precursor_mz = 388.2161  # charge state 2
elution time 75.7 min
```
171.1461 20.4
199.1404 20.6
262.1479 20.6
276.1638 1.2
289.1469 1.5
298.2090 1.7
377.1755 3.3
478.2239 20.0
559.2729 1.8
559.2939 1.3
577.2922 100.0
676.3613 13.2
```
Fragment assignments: {"262.1479": "y2", "377.1755": "y3", "478.2239": "y4", "577.2922": "y5", "289.1469": "y5++", "676.3613": "y6", "199.1404": "b2", "298.2090": "b3", "559.2939": "y5-H2O", "171.1461": "a2"}
Candidates, best first:
1. VVVTDSR | very strong, 99%
Chemical formula: C32H58N10O12 | Calculated monoisotopic mass: 774.4236 Da | Share of listed intensity explained: 99% | Backbone bonds with an ion: 5 of 6 | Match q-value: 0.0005 | Protein: Small ribosomal subunit protein bS16 (rpsP, P56023) | Position in protein: 19-25 | Taxon: Helicobacter pylori | Measured neutral mass: 774.418 Da | Order not fixed by the main ion series: S6-R7

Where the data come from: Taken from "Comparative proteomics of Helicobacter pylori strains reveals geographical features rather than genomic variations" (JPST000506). Enzyme: trypsin.